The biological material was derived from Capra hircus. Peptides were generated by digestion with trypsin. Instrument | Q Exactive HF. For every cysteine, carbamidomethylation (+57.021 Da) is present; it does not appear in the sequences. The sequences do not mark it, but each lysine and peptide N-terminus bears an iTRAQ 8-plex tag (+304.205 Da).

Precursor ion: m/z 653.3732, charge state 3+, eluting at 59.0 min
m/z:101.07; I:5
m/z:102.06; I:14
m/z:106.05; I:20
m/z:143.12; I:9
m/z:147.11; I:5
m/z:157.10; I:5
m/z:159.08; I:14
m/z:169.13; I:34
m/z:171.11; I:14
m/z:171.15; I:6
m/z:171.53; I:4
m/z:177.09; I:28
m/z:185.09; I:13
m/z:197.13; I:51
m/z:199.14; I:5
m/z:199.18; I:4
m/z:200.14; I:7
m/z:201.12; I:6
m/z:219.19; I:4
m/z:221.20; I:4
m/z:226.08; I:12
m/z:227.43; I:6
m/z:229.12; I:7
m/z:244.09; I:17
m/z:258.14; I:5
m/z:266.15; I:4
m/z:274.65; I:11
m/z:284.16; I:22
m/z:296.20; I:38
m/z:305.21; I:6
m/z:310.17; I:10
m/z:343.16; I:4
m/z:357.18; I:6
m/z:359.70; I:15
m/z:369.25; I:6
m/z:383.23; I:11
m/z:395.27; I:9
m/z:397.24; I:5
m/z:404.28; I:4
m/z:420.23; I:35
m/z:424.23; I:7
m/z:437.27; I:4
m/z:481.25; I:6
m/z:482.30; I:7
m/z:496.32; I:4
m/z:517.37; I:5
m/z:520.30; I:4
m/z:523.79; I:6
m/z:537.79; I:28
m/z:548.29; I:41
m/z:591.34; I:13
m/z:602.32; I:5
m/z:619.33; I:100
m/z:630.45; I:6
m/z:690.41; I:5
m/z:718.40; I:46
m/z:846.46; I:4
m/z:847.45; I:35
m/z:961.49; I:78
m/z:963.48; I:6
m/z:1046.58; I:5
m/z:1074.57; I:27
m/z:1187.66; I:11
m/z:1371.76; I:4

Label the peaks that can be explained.
106.05 [y1 +S] | 177.09 [y2 +A] | 420.23 [b1 +D] | 548.29 [b2 +Q] | 619.33 [b3 +A] | 718.40 [b4 +V] | 847.45 [b5 +E] | 961.49 [b6 +N] | 1074.57 [b7 +I] | 1187.66 [b8 +L] | 159.08 [y2-H2O] | 258.14 [y3-H2O] | 520.30 [a2] | 591.34 [a3] | 690.41 [a4] | 1046.58 [a7] | 143.12 [internal-AV-CO] | 157.10 [internal-SP-CO] | 169.13 [internal-PV-CO] | 171.11 [internal-AV] | 171.15 [internal-VV-CO] | 185.09 [internal-SP] | 197.13 [internal-PV] | 199.14 [internal-VV] | 201.12 [internal-LS] | 226.08 [internal-EN-H2O] | 229.12 [internal-VE] | 244.09 [internal-EN] | 284.16 [internal-SPV] | 296.20 [internal-PVV] | 343.16 [internal-VEN] | 357.18 [internal-ENI] | 369.25 [internal-VVVA] | 383.23 [internal-SPVV] | 395.27 [internal-PVVV] | 101.07 [imm. Q] | 102.06 [imm. E]

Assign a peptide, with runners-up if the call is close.
DQAVENILLSPVVVAS
Est. probability: 99%
Alternative assignments: -

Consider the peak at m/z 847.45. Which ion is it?
It is b5 at m/z 847.45: the first 5 residues (DQAVE), charge 1+.

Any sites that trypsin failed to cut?
No missed cleavages.